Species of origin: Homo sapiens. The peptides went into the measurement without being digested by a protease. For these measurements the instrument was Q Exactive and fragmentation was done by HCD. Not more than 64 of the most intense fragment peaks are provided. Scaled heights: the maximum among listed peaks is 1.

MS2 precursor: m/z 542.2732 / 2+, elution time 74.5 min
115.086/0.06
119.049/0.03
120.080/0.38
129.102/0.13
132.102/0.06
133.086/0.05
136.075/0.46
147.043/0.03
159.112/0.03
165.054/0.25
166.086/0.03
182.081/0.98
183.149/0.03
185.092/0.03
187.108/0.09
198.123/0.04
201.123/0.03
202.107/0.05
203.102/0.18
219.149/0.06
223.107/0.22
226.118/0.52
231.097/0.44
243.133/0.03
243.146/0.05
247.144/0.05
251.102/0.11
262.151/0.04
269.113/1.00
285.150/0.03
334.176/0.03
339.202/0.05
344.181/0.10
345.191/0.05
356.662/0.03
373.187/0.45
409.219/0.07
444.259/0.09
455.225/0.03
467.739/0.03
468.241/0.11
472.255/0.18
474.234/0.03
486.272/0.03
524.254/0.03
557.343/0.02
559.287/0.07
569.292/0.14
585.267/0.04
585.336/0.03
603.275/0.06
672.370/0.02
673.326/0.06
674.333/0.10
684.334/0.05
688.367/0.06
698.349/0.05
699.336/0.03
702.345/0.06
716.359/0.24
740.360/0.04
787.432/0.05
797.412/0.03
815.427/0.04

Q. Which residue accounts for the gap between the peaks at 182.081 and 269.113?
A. The interval measures 87.032 and matches serine (S), residue mass 87.032.

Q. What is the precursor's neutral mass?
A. From (m/z − 1.00728) × 2 we get 1082.532 Da.

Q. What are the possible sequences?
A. {"TELPQFVSY": "99%"}

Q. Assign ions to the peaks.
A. F immonium 120.080, Y immonium 136.075, int. VS-CO 159.112, y1 182.081, int. VS 187.108, int. PQ-CO 198.123, a2 203.102, int. FV-CO 219.149, int. PQ 226.118, b2 231.097, int. EL 243.133, int. FV 247.144, y2-H2O 251.102, y2 269.113, int. FVS 334.176, int. LPQ 339.202, b3 344.181, int. PQF 373.187, int. ELPQ 468.241, int. PQFV 472.255, int. LPQF 486.272, int. PQFVS 559.287, b5 569.292, a6 688.367, b6-H2O 698.349, b6-NH3 699.336, b6 716.359, y6 740.360, a7 787.432, b7-H2O 797.412, b7 815.427

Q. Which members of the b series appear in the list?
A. b2, b3, b5, b6 and b7.

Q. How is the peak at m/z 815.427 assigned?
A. The peak at m/z 815.427 belongs to b7, i.e. the first 7 residues (TELPQFV), charge 1+.